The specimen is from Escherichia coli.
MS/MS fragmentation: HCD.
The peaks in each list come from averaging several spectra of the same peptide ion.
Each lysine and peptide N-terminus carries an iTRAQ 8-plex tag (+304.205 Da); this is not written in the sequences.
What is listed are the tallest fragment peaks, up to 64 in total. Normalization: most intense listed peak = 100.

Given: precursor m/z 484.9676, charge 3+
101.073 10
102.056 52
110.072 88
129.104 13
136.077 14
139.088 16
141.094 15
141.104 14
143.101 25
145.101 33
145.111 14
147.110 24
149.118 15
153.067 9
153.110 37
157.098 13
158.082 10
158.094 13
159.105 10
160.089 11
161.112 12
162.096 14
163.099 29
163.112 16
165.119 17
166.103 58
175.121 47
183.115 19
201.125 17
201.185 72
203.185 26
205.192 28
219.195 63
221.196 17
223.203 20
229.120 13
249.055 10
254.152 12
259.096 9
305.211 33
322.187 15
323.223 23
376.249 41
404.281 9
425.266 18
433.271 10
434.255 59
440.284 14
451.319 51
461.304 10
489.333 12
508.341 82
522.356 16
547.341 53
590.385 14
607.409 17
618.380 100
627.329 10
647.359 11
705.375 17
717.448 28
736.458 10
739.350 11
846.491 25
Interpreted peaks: 451.319 = y1 | 508.341 = y2 | 607.409 = y3 | 736.458 = y4 | 434.255 = b1 | 547.341 = b2 | 618.380 = b3 | 717.448 = b4 | 846.491 = b5 | 590.385 = a3 | 102.056 = imm(E) | 305.211 = tag ion
Peptide call: ELAVEVGK
How sure: 0.99
PTMs: only the fixed ones
Elemental formula: C51[13C]14H113N15[15N]2O19
Calculated mass: 1451.8809 Da
Explained intensity: 32%
Species: Escherichia coli
Order taken from the database: none